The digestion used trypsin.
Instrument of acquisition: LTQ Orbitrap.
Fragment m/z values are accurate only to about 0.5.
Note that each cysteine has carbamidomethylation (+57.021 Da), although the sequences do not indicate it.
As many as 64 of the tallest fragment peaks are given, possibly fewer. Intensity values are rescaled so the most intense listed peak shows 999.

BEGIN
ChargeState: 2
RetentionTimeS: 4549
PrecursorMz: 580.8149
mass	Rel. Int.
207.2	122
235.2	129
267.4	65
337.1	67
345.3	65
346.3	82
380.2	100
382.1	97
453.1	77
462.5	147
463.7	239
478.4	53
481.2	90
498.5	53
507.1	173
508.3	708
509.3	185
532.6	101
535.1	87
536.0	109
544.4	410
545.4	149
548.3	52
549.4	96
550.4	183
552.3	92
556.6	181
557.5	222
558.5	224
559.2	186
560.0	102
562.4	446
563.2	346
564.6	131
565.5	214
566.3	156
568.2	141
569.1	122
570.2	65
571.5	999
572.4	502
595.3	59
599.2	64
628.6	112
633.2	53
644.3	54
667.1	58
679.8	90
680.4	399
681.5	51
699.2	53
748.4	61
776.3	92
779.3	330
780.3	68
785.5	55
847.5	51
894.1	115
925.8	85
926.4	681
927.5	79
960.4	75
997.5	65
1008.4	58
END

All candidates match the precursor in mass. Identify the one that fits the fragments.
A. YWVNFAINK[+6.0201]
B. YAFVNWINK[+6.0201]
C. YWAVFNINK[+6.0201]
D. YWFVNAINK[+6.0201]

Option: B; peptide: YAFVNWINK[+6.0201].

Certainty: 99%
Peak assignments:
267.4 y2 +NK[+6.0201]
380.2 y3 +I
566.3 y4 +W
680.4 y5 +N
779.3 y6 +V
926.4 y7 +F
463.7 y7^2+
997.5 y8 +A
235.2 b2 +YA
382.1 b3 +F
481.2 b4 +V
595.3 b5 +N
1008.4 b8 +WIN
548.3 y4-H2O
207.2 a2
571.5 p-H2O^2+
681.5 y5 isotope
780.3 y6 isotope
927.5 y7 isotope